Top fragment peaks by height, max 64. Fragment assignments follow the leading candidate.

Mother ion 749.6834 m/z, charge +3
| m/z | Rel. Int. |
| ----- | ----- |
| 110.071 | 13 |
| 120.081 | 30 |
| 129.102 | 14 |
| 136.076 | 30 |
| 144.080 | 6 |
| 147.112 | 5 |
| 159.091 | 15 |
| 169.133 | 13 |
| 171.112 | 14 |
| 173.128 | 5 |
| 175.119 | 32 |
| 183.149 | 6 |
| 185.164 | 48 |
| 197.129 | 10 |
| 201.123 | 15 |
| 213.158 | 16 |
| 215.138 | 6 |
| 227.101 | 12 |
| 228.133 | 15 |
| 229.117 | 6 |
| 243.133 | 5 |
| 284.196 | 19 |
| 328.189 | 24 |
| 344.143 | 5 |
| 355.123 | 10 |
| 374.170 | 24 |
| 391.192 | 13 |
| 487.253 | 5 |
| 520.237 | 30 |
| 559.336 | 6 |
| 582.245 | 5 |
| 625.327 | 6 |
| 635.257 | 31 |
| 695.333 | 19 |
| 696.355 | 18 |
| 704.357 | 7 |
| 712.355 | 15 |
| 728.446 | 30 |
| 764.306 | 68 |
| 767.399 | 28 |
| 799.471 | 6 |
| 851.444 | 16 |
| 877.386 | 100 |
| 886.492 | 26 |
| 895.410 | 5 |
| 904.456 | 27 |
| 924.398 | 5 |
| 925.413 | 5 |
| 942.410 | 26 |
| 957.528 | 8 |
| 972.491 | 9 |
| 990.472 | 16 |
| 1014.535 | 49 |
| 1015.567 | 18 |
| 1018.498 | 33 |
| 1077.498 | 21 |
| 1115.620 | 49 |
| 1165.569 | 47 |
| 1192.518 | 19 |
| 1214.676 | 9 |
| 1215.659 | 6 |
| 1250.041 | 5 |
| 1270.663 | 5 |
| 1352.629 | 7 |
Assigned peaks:
175.119	y1 +R
391.192	y3 +SE
520.237	y4 +E
635.257	y5 +D
764.306	y6 +E
877.386	y7 +L
990.472	y8 +L
1077.498	y9 +S
1192.518	y10 +D
712.355	b6
942.410	b8 +DD
374.170	y3-NH3
355.123	b3-NH3
582.245	b5-NH3
695.333	b6-NH3
924.398	b8-H2O
1352.629	b12-H2O
344.143	LDD internal
Suggested sequence: QENLNLDDIDSLLEDESER
Confidence: 0.99
Formula: C91H147N25O41; Theoretical neutral mass: 2246.0186 Da; Mass error: +4.3 ppm; Intensity explained: 37%; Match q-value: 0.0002; From protein: OBP3 (Obp3, Q1W647); Taxon: Apis mellifera; Measured neutral mass: 2246.028 Da; Residues whose order the peaks leave open: Q1-L6, S17-E18

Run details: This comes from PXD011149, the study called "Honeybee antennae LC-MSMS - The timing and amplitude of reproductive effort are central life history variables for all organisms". Taxonomy: Apis mellifera. Proteolytic enzyme: trypsin. Data acquired on Q Exactive.